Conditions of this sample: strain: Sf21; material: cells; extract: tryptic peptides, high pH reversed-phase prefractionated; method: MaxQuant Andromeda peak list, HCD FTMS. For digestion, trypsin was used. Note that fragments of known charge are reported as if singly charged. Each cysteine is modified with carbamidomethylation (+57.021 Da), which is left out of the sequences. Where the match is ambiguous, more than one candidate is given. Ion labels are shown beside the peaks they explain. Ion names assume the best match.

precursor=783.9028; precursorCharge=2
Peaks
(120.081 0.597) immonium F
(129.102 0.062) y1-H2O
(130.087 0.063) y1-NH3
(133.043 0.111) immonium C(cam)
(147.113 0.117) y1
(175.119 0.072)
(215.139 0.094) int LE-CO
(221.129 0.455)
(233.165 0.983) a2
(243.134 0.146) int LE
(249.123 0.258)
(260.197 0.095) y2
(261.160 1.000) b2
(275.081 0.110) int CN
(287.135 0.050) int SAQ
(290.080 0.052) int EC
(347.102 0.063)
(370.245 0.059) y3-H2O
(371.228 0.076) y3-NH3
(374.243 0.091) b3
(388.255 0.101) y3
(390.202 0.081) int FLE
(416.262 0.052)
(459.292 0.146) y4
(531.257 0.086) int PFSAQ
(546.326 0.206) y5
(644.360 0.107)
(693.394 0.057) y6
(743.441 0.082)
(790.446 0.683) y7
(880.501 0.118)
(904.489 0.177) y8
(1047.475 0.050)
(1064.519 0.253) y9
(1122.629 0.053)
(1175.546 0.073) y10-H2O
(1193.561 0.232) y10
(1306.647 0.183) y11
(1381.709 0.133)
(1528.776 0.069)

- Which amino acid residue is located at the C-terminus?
  Residue: lysine (K).

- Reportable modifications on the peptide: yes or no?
  No modifications to list.

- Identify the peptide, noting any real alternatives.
  IFLECNPFSAQLK
Chance of being right: 0.99

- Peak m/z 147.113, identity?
  m/z 147.113 is y1: the last residue (K), charge 1+.

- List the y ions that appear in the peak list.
  y1, y2, y3, y4, y5, y6, y7, y8, y9, y10 and y11.

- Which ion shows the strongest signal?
  m/z 261.160 corresponds to b2, i.e. the first 2 residues (IF), charge 1+.